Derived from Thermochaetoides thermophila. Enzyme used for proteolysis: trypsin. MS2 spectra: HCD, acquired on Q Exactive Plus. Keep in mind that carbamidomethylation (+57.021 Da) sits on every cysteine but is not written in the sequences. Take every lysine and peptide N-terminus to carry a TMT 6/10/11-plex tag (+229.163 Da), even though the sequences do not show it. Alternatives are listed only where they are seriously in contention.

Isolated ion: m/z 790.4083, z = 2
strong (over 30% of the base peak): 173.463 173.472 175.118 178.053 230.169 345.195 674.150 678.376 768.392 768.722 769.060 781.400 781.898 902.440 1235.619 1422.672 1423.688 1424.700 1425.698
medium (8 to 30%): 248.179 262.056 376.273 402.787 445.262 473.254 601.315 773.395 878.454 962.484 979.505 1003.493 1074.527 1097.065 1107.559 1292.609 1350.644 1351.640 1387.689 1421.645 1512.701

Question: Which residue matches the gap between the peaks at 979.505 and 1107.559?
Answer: Observed 128.054, residue mass 128.059, matched to glutamine (Q).

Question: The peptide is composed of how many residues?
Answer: Its length is 12 residues.

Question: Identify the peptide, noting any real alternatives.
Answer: DQQTAETTTSLR (confident, 99%)

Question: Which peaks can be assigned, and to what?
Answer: 175.118 is y1; 230.169 is tag ion; 345.195 is b1; 445.262 is a2; 473.254 is b2; 601.315 is b3; 678.376 is y6; 773.395 is b5; 781.400 is parent-H2O++; 781.898 is parent-NH3++; 878.454 is y8; 902.440 is b6; 962.484 is y9-NH3; 979.505 is y9; 1003.493 is b7; 1107.559 is y10; 1235.619 is y11; 1292.609 is b10; 1387.689 is b11-H2O

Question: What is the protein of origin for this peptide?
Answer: 60S ribosomal protein L13 (CTHT_0045000, G0S992, Chaetomium thermophilum), residues 141 to 152.

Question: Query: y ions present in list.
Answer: y1, y6, y8, y9, y10 and y11.